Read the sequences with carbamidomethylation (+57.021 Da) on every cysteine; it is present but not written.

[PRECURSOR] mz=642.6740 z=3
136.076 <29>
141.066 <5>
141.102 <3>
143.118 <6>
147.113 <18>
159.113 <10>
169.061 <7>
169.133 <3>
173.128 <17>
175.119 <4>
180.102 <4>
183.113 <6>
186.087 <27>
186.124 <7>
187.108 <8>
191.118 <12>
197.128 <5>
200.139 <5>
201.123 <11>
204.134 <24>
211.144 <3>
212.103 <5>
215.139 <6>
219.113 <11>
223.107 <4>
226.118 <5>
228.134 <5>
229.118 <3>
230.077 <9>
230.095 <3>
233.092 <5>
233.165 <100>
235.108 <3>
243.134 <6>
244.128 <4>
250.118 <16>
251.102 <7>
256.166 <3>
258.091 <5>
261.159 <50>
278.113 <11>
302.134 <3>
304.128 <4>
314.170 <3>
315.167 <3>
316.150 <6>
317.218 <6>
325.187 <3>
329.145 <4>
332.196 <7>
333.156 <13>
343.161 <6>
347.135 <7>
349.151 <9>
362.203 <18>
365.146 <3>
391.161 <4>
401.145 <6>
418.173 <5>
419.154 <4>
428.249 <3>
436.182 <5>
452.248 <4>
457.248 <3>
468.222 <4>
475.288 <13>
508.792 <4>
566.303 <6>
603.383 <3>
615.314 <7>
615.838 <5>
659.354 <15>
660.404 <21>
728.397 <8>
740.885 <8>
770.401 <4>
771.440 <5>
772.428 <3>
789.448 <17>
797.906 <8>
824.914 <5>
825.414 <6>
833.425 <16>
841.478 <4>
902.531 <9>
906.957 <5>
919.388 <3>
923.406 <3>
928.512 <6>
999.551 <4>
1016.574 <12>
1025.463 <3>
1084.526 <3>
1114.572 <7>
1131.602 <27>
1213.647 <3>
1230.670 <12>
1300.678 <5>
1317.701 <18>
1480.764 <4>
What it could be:
1. IFANYSVDNLEGKLTNK (99%)
Mods: none
Formula: C86H136N22O28
Monoisotopic mass: 1924.9894 Da
Intensity explained: 74%
Bonds covered: 16 of 16
Precursor neutral mass: 1925.000 Da
Order taken from the database: none
Ions assigned:
mz,ion
233.165,a2
261.159,b2
136.076,Y immonium
1131.602,y10
186.087,internal-AN
660.404,y6
362.203,y3
1317.701,y12
147.113,y1
789.448,y7
833.425,b15 2+
250.118,internal-NY-CO
659.354,y12 2+
475.288,y4
333.156,internal-FAN
191.118,internal-FA-CO
1230.670,y11
1016.574,y9
219.113,internal-FA
278.113,internal-NY
159.113,internal-SV-CO
902.531,y8
349.151,internal-ANY
797.906,y14 2+
187.108,internal-SV
740.885,y13 2+
1114.572,y10-NH3
347.135,internal-NYS-H2O
332.196,b3
251.102,internal-YS
186.124,internal-GK
566.303,y10 2+
243.134,internal-LE
215.139,internal-LT
343.161,internal-DNL
825.414,b15-NH3 2+ iso1
1300.678,y12-NH3
615.838,y11 2+
906.957,y16 2+
824.914,b15-NH3 2+
233.092,internal-YS-H2O
197.128,internal-LT-H2O
436.182,internal-ANYS
228.134,internal-NL
771.440,y7-H2O
200.139,internal-NL-CO
223.107,internal-YS-CO
1480.764,y13
244.128,y2-NH3
508.792,y9 2+
999.551,y9-NH3
329.145,internal-VDN
302.134,internal-SVD
428.249,internal-LEGK
603.383,y5
315.167,internal-EGK
365.146,internal-NYS
1213.647,y11-NH3
Another precursor seems to contribute: DNQSIIYGTFK, charge 2, m/z 643.33; its peaks: b2 230.077, y4 452.248, y5 615.314, y6 728.397, y7 841.478, y8 928.512

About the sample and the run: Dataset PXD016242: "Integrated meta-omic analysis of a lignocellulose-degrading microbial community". Sample details: organism: SEM1b microbial consortium (Ruminiclostridium thermocellum, Coprothermobacter proteolyticus, Methanothermobacter thermautotrophicus and others); material: cells from culture; medium: spruce cellulose medium; time: 23 h. The protease used was trypsin. Setup: Q Exactive, HCD.